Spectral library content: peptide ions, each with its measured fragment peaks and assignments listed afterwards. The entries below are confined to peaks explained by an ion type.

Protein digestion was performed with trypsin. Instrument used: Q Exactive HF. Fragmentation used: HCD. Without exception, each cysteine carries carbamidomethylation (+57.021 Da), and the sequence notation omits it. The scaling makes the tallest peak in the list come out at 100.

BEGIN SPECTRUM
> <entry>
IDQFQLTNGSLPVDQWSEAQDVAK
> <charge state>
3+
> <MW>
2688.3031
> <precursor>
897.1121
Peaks
m/z 197.128 (17) <int PV>
m/z 218.150 (18) <y2>
m/z 244.092 (18) <int DQ>
m/z 312.154 (19) <int PVD>
m/z 315.128 (9) <int AQD>
m/z 329.179 (8) <a3>
m/z 357.175 (16) <b3>
m/z 440.213 (22) <int PVDQ>
m/z 626.290 (12) <int PVDQW>
m/z 631.341 (22) <y6>
m/z 632.304 (24) <b5>
m/z 728.347 (27) <b6-17>
m/z 736.852 (67) <y13(2+)>
m/z 742.368 (10) <y7-18>
m/z 745.379 (13) <b6>
m/z 760.379 (25) <y7>
m/z 793.395 (12) <y14(2+)>
m/z 793.894 (13) <y14(2+) 13C>
m/z 828.415 (12) <b7-18>
m/z 847.411 (100) <y8>
m/z 1017.489 (12) <b9>
m/z 1033.494 (47) <y9>
m/z 1086.509 (17) <b10-18>
m/z 1144.514 (24) <y10-17>
m/z 1161.539 (18) <y10>
m/z 1199.597 (21) <b11-18>
m/z 1200.598 (25) <b11-17>
m/z 1217.594 (13) <b11>
m/z 1276.571 (46) <y11>
m/z 1472.686 (54) <y13>
END SPECTRUM
Certainty: 0.99

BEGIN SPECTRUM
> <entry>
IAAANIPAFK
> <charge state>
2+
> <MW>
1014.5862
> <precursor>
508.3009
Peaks
m/z 84.081 (4) <K-17 immonium>
m/z 86.097 (100) <L/I immonium>
m/z 87.055 (2) <N immonium>
m/z 115.086 (8) <int AA-28>
m/z 120.081 (7) <F immonium>
m/z 129.102 (7) <y1-18>
m/z 130.086 (2) <y1-17>
m/z 143.081 (7) <int AA>
m/z 147.112 (8) <y1>
m/z 157.133 (50) <a2>
m/z 169.096 (6) <int PA>
m/z 185.128 (55) <b2>
m/z 186.087 (3) <int AN>
m/z 211.144 (4) <int IP>
m/z 214.120 (1) <int AAA>
m/z 256.164 (16) <b3>
m/z 257.123 (9) <int AAN>
m/z 276.172 (1) <y2-18>
m/z 282.179 (1) <int IPA>
m/z 294.180 (9) <y2>
m/z 299.171 (2) <int ANI>
m/z 316.164 (5) <int PAF>
m/z 325.185 (2) <int NIP>
m/z 328.161 (2) <int AAAN>
m/z 365.219 (3) <y3>
m/z 370.208 (5) <int AANI>
m/z 396.223 (2) <int ANIP>
m/z 424.217 (3) <b5-17>
m/z 441.242 (3) <b5>
m/z 444.259 (2) <y4-18>
m/z 462.270 (68) <y4>
m/z 575.354 (7) <y5>
m/z 689.397 (19) <y6>
m/z 760.433 (23) <y7>
m/z 814.437 (2) <y8-17>
m/z 831.470 (51) <y8>
m/z 902.508 (27) <y9>
END SPECTRUM
Certainty: 0.99